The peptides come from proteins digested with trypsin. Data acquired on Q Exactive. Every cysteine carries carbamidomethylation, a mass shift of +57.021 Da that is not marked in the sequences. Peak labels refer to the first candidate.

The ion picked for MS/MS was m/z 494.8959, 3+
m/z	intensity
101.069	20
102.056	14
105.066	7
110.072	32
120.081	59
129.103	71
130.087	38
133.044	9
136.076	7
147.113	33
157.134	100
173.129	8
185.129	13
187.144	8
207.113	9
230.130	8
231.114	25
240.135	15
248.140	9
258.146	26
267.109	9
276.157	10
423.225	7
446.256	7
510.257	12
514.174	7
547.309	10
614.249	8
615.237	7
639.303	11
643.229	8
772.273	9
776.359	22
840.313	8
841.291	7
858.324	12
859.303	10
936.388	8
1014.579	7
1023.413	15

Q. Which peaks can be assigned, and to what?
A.
  102.06 E immonium
  110.07 H immonium
  120.08 F immonium
  129.10 y1-H2O
  130.09 y1-NH3
  133.04 C(cam) immonium
  147.11 y1
  157.13 a2
  185.13 b2
  258.15 y2-H2O
  267.11 int(HE)
  276.16 y2
  423.23 y3
  510.26 y4
  514.17 int(SCHE)
  639.30 y5
  776.36 y6
  936.39 y7
  1023.41 y8

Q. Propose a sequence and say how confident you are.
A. AIQFSCHESFEK
Estimated confidence: confident, 99%

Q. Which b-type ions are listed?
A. b2.

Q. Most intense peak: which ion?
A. What appears at m/z 157.134 is a2, namely the first 2 residues (AI), charge 1+, minus CO.

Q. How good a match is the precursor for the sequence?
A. Since the calculated m/z is 494.8942, the error works out to +3.3 ppm.

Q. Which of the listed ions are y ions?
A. y1, y2, y3, y4, y5, y6, y7 and y8.